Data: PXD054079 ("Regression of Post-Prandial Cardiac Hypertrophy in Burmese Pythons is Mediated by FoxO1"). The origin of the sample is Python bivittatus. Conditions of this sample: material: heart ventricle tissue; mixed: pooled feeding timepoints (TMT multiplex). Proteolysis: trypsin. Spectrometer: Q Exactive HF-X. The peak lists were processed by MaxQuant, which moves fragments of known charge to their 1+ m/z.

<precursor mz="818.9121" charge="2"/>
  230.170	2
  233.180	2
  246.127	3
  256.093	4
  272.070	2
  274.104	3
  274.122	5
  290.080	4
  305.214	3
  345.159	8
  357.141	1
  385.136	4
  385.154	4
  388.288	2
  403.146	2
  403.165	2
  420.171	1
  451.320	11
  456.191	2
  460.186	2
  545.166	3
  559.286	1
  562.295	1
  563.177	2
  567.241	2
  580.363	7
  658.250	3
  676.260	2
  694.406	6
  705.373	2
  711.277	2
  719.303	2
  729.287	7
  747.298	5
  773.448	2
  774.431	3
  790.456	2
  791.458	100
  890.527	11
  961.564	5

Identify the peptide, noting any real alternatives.
DGTEC(cam)LAVPNEK(tmtpro)
Assignment confidence: 0.99
Competing matches: none close

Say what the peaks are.
int. C(cam)L-CO at 246.127 | b3-H2O at 256.093 | int. EC(cam)-H2O at 272.070 | b3 at 274.104 | int. C(cam)L at 274.122 | int. EC(cam) at 290.080 | intact tag at 305.214 | int. C(cam)LA at 345.159 | b4-H2O at 385.136 | int. EC(cam)L-H2O at 385.154 | b4 at 403.146 | int. EC(cam)L at 403.165 | y1 at 451.320 | b5-H2O at 545.166 | b5 at 563.177 | y2 at 580.363 | b6-H2O at 658.250 | b6 at 676.260 | y3 at 694.406 | a7 at 719.303 | b7-H2O at 729.287 | b7 at 747.298 | y4-H2O at 773.448 | y4-NH3 at 774.431 | y4 at 791.458 | y5 at 890.527 | y6 at 961.564

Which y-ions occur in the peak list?
y1, y2, y3, y4, y5 and y6.

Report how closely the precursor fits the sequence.
Theory gives m/z 818.9122; the error is then -0.1 ppm.

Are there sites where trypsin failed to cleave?
None were missed.

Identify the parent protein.
Ovotransferrin-like isoform X1 (LOC103064616, A0A9F2WCU5), residues 664 to 675; number of other genes with the same peptide: 1.